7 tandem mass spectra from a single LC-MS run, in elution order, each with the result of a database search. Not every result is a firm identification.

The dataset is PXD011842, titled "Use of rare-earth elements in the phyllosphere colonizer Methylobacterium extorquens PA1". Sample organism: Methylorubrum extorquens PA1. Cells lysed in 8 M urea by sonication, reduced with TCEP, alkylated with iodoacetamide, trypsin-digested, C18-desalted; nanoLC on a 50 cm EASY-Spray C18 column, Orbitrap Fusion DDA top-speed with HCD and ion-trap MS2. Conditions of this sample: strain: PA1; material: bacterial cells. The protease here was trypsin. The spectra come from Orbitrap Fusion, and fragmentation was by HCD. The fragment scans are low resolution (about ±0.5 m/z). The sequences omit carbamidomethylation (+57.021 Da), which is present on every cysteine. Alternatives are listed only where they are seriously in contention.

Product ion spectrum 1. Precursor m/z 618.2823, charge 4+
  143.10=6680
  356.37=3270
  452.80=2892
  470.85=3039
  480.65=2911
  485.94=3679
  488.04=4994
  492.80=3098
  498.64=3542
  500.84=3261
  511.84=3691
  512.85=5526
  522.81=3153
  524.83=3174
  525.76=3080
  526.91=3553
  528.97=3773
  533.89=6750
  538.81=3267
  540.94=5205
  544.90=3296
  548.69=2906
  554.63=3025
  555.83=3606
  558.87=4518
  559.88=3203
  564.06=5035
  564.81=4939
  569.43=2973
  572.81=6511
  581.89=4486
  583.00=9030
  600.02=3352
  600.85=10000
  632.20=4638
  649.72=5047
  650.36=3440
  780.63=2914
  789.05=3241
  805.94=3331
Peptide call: unidentified

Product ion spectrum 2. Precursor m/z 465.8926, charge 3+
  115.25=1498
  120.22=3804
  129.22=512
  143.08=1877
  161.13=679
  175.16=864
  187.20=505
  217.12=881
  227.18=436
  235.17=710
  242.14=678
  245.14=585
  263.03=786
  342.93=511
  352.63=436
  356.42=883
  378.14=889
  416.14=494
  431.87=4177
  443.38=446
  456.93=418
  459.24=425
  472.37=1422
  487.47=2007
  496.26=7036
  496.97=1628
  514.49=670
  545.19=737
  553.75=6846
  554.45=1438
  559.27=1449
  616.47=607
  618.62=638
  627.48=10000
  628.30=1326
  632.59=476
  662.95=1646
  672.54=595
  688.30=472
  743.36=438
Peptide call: AAFDEGTASSAGRR (secure)
Matched peaks: a2 = 115.25 | immonium F = 120.22 | b2 = 143.08 | y1 = 175.16 | y7++ = 352.63 | y9++ = 431.87 | y4 = 459.24 | y10-H2O++ = 487.47 | y10++ = 496.26 | y11++ = 553.75 | y12++ = 627.48 | y13++ = 662.95

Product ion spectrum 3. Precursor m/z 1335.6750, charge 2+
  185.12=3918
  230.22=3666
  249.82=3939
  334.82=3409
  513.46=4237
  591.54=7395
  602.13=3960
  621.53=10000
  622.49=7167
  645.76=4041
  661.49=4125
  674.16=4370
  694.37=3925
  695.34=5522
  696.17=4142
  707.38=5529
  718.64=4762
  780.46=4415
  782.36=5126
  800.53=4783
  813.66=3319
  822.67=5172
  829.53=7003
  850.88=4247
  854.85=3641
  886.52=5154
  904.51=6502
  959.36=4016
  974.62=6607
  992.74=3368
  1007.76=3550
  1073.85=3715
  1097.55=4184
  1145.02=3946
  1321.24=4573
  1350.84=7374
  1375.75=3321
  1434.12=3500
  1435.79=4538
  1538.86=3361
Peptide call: none found

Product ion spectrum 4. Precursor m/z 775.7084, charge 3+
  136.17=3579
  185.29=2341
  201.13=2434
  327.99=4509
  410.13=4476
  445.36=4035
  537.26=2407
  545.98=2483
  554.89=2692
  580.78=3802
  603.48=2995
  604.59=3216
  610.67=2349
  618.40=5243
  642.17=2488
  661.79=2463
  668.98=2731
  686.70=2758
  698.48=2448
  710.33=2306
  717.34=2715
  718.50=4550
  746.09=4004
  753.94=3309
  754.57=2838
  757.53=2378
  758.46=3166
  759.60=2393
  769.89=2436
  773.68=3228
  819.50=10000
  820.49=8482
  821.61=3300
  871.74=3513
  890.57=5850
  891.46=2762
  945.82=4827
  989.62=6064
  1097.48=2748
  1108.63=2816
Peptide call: no peptide assigned

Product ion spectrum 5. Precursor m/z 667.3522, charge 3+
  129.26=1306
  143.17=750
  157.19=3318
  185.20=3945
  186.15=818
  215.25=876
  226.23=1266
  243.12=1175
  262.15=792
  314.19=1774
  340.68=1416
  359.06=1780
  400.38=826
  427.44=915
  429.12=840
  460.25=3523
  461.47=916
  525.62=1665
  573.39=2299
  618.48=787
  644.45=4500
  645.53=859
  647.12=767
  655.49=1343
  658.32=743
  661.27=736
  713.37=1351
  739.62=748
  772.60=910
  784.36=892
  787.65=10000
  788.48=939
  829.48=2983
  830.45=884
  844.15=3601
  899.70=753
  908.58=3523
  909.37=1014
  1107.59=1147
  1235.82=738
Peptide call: ALELPAGIKAEDIQASMDK (probable)
Matched peaks: y1-H2O = 129.26 | a2 = 157.19 | b2 = 185.20 | y2 = 262.15 | b3 = 314.19 | b4 = 427.44 | y15+++ = 525.62 | y11++ = 618.48 | y15++ = 787.65 | y16++ = 844.15 | y17-H2O++ = 899.70 | y17++ = 908.58 | y10 = 1107.59 | y11 = 1235.82

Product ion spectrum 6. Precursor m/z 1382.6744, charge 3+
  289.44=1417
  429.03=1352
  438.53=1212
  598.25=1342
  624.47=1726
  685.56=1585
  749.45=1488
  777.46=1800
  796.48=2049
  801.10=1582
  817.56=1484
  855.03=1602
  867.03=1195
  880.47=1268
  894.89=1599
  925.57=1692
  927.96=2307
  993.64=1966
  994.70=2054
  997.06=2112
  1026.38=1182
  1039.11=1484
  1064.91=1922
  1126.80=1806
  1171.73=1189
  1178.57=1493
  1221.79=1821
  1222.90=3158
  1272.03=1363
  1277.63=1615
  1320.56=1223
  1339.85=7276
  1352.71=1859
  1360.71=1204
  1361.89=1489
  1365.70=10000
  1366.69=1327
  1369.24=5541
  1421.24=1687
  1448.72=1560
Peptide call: not identified

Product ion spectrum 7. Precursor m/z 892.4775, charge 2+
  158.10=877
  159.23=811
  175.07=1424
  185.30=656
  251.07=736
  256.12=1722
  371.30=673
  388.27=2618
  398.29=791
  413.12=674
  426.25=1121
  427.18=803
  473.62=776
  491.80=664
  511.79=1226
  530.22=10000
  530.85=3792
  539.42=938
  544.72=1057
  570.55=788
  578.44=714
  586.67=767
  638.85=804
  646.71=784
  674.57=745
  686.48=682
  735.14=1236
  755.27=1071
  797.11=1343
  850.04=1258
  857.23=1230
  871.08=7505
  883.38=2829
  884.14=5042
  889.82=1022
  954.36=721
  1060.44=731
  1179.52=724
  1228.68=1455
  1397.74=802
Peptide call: not identified